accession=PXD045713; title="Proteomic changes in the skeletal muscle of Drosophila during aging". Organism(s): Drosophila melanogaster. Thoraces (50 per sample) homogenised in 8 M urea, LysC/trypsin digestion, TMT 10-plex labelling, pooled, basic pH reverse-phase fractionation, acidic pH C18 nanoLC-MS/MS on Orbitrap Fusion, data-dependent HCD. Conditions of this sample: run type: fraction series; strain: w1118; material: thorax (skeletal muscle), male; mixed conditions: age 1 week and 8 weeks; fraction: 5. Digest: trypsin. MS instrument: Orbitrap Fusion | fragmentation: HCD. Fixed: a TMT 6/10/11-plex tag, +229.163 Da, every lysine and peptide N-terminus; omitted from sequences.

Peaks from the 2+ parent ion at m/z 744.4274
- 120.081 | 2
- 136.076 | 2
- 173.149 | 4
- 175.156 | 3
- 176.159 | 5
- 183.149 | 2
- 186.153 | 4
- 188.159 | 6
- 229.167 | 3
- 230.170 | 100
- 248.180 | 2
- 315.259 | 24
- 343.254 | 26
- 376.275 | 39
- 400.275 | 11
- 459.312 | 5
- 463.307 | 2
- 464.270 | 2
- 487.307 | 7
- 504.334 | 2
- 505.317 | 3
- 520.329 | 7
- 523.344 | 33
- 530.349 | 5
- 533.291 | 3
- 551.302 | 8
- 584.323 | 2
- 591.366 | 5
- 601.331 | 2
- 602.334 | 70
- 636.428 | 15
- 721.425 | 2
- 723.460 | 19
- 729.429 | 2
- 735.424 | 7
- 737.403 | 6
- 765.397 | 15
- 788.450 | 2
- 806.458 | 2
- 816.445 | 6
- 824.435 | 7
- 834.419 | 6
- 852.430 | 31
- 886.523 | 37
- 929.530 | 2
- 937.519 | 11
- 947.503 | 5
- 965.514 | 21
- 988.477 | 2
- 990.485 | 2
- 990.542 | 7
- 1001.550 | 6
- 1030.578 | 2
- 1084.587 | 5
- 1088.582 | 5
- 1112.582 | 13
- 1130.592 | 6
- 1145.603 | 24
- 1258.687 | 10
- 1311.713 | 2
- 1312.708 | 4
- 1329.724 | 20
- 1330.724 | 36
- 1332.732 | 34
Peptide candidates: {"LGSDYSLFK": "near certain"}
Mods: only the fixed ones; Elemental formula: C64[13C]8H112N12[15N]2O19; Calculated monoisotopic mass: 1486.8437 Da; Error: -2.3 ppm; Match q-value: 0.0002; Precursor neutral mass: 1486.840 Da
Assigned peaks: 376.275 = y1 +K, 523.344 = y2 +F, 636.428 = y3 +L, 723.460 = y4 +S, 886.523 = y5 +Y, 1001.550 = y6 +D, 1088.582 = y7 +S, 1145.603 = y8 +G, 343.254 = b1 +L, 400.275 = b2 +G, 487.307 = b3 +S, 602.334 = b4 +D, 765.397 = b5 +Y, 852.430 = b6 +S, 965.514 = b7 +L, 1112.582 = b8 +F, 584.323 = b4-H2O, 834.419 = b6-H2O, 947.503 = b7-H2O, 315.259 = a1, 459.312 = a3, 737.403 = a5, 824.435 = a6, 937.519 = a7, 1084.587 = a8, 735.424 = p-H2O^2, 120.081 = immonium F, 136.076 = immonium Y, 230.170 = intact tag